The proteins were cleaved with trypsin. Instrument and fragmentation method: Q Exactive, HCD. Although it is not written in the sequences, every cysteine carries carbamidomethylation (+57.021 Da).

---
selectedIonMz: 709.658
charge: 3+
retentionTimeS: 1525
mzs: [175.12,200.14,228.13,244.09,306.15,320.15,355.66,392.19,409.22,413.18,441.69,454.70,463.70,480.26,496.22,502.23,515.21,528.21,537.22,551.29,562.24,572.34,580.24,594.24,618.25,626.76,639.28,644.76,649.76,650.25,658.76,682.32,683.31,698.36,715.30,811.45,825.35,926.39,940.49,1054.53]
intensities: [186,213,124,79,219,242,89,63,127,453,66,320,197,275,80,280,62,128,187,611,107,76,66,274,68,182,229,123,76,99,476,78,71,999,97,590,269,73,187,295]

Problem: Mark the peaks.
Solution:
m/z 175.12: y1
m/z 409.22: y3
m/z 480.26: y4
m/z 551.29: y5
m/z 698.36: y6
m/z 811.45: y7
m/z 940.49: y8
m/z 1054.53: y9
m/z 502.23: b4
m/z 639.28: b5
m/z 320.15: b5^2
m/z 355.66: b6^2
m/z 825.35: b7
m/z 413.18: b7^2
m/z 926.39: b8
m/z 463.70: b8^2
m/z 537.22: b9^2
m/z 594.24: b10^2
m/z 658.76: b11^2
m/z 715.30: b12^2
m/z 392.19: y3-NH3
m/z 454.70: b8-H2O^2
m/z 528.21: b9-H2O^2
m/z 649.76: b11-H2O^2
m/z 650.25: b11-NH3^2
m/z 244.09: int(NQ(+0.98))

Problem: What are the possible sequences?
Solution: TREDHADTM(+15.99)NQ(+0.98)LFAAYAR - 99%